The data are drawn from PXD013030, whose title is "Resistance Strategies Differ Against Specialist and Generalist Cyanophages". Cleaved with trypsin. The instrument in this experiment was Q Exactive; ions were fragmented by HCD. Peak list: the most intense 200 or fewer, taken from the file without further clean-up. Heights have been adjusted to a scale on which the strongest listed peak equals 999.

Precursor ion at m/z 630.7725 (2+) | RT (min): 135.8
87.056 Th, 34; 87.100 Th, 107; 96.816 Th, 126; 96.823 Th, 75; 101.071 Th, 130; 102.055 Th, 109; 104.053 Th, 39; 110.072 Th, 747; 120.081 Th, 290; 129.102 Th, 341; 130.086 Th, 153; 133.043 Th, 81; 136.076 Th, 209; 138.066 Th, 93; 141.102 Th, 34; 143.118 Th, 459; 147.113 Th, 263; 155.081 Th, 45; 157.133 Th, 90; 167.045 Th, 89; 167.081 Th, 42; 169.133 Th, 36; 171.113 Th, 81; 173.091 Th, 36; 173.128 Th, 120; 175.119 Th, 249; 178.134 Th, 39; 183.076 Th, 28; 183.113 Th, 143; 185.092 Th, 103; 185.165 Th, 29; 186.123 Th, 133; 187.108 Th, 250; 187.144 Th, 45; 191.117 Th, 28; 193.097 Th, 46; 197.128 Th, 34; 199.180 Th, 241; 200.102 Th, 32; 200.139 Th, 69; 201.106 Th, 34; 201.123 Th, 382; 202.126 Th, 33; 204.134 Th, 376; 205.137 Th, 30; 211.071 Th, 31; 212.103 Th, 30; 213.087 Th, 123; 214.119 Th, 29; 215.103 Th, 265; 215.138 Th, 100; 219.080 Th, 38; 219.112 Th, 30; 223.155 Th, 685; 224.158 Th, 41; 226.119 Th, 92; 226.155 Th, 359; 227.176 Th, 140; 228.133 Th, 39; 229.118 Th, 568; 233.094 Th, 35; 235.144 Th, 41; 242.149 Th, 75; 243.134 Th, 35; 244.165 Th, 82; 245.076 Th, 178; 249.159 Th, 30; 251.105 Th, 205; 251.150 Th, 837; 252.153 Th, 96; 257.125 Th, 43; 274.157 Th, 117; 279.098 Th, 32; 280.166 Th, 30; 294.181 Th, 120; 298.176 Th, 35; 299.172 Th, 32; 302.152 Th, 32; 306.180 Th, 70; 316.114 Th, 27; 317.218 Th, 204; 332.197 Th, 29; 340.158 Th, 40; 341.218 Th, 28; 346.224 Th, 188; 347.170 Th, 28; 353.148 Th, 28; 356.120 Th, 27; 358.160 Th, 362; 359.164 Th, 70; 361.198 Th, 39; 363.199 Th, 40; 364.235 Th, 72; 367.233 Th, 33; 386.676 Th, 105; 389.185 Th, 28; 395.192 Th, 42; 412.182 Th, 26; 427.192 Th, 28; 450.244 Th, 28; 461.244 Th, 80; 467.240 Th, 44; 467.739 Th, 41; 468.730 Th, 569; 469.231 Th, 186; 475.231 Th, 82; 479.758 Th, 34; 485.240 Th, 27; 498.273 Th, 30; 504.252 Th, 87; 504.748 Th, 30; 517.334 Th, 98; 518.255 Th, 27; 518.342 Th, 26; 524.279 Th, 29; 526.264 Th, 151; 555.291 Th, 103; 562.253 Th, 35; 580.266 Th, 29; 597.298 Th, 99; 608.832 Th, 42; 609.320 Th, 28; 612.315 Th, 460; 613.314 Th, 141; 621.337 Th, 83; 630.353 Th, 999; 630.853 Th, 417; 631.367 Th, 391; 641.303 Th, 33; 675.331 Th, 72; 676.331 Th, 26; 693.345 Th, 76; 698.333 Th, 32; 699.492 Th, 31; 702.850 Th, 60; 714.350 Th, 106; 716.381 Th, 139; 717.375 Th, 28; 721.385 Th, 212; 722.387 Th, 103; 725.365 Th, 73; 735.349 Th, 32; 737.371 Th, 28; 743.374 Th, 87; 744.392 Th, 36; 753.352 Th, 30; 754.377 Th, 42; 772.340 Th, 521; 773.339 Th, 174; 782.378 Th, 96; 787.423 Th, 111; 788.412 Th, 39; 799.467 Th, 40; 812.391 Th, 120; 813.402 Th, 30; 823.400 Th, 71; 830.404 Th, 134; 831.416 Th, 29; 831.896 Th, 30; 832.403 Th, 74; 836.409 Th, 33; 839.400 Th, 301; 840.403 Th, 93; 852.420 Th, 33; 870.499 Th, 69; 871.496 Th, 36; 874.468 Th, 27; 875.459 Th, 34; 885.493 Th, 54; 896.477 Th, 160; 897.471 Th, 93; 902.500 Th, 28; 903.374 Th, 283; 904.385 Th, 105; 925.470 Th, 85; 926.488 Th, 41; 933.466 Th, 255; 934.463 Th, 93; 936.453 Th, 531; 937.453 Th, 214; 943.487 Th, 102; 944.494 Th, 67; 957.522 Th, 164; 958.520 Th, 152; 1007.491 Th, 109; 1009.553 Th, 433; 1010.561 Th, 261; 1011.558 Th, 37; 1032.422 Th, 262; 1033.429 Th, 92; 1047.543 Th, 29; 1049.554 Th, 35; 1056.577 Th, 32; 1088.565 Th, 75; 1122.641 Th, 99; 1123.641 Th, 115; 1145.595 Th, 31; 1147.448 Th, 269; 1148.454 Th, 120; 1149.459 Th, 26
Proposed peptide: LDEMC(cam)GGGFFK - 0.99
Modified residues: carbamidomethylation on C5
Monoisotopic mass: 1259.5315 Da
Precursor error: -0.8 ppm
Cleavages seen: 9 of 10
Fragment matches: 102.055 E immonium; 104.053 M immonium; 120.081 F immonium; 129.102 y(1)-H2O; 130.086 y(1)-NH3; 133.043 C(cam) immonium; 147.113 y(1); 201.123 a(2); 202.126 a(2) 13C; 229.118 b(2); 294.181 y(2); 358.160 b(3); 359.164 b(3) 13C; 386.676 y(7)^2; 498.273 y(4); 555.291 y(5); 612.315 y(6); 613.314 y(6) 13C; 772.340 y(7); 773.339 y(7) 13C; 903.374 y(8); 904.385 y(8) 13C; 1032.422 y(9); 1033.429 y(9) 13C; 1147.448 y(10); 1148.454 y(10) 13C; 1149.459 y(10) 13C2